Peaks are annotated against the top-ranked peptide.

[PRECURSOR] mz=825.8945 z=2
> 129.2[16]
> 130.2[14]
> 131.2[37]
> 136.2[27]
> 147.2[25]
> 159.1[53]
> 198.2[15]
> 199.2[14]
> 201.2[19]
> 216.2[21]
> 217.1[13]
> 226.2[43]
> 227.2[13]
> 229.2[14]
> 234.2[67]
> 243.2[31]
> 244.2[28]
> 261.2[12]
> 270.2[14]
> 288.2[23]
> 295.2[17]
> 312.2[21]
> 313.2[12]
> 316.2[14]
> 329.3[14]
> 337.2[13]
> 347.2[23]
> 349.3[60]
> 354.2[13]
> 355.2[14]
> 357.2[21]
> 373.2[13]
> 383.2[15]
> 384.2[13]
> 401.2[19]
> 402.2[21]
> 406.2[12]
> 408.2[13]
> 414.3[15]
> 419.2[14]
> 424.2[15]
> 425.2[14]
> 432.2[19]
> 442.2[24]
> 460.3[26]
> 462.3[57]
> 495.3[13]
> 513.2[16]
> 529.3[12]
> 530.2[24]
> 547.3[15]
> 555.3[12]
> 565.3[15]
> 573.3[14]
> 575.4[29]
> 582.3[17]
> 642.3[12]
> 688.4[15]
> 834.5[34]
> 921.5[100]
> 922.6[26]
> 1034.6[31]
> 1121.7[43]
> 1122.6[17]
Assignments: y1-H2O+ 129.2; a2+ 131.2; y1+ 147.2; b2+ 159.1; y2-H2O+ 216.2; y2+ 234.2; b3-H2O+ 270.2; b3+ 288.2; y3+ 349.3; b4+ 402.2; y4+ 462.3; b5-NH3+ 513.2; b5+ 530.2; y5+ 575.4; y8+ 834.5; y9+ 921.5; y9+ M+1 922.6; y10+ 1034.6; y11+ 1121.7; y11+ M+1 1122.6
First choice: SAENQSISGSDILDSK
Assignment confidence: secure
Modified residues: none | Precursor mass error: +0.0 ppm | Explained intensity: 49% | Species: Apis mellifera | Observed mass: 1649.774 Da | Order taken from the database: S1-A2, G9-D11

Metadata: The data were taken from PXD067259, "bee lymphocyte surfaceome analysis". Organism: Apis mellifera. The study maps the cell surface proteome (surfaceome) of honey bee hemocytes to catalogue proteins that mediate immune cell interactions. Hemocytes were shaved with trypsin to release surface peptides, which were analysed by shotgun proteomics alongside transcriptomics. Sample conditions: material: hemocytes; extract: cell-surface tryptic shaving peptides. Enzymatic digestion was performed using trypsin. Tandem mass spectra were obtained on Orbitrap Exploris 240 by means of HCD fragmentation. Fragment m/z values are accurate only to about 0.5.